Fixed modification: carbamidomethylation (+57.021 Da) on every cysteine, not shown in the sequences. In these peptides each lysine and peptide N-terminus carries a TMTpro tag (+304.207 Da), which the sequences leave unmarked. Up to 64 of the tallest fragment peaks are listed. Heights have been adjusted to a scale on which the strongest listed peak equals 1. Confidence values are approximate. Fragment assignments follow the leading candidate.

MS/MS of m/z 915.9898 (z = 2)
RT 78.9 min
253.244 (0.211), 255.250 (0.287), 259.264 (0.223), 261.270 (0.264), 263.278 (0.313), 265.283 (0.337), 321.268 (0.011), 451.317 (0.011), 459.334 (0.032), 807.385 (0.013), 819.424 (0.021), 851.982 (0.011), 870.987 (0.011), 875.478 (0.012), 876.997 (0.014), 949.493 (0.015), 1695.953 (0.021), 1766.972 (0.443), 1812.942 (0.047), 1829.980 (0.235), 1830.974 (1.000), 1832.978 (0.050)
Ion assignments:
451.317,y1
1830.974,p
Potential peptides: {"GEESLM[+15.9949]DAQVK": "about even, 60%"}
Precursor neutral mass: 1829.965 Da

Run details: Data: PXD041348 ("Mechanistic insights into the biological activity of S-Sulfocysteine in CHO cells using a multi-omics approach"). Species of origin: Cricetulus griseus. Recorded for this sample: run type: fraction series; strain: CHO-K1 GS; material: cells; extract: tryptic peptides, high pH reversed-phase fraction; fraction: fraction 2. Digestion enzyme: trypsin. The measurements were made on timsTOF Pro.